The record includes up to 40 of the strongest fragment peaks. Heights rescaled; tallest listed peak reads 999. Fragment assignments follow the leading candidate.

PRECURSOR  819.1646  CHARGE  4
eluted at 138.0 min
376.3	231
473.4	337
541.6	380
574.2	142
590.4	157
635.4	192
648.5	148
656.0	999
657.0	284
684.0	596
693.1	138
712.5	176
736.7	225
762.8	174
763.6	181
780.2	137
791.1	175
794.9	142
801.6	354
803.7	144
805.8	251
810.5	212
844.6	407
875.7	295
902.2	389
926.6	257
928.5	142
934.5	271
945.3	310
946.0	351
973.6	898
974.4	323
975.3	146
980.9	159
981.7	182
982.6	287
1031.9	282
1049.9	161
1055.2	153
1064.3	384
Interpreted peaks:
y1	376.3
y2	473.4
a4	590.4
y9++	656.0
y10++	712.5
b12++	736.7
y12++	844.6
b14++	875.7
y13++	902.2
y14++	945.3
b16-H2O++	973.6
y15++	980.9
b16++ or a7	982.6
y16++	1031.9
b17-H2O++	1055.2
b17++	1064.3
Best match: [TMT6plex]-SLSTFMNAMTASDYTIYPFSTQNPK[TMT6plex]
Probability correct: 90%
Mods: a TMT 6/10/11-plex tag on the N-terminus and a TMT 6/10/11-plex tag on K25 | Elemental formula: C141[13C]8H227N31[15N]2O45S2 | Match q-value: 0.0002 | Protein match: Presequence protease, mitochondrial (Pitrm1, Q8K411) | Protein positions: 130-154 | Species: Mus musculus | Order taken from the database: S1-M9, P18-N23

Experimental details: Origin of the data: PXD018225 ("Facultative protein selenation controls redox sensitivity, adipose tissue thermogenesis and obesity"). The sample originates from Mus musculus. Proteins were subjected to digestion with trypsin. Instrument and fragmentation method: LTQ Orbitrap Velos, CID. MS2 resolution: low (0.5 m/z tolerance).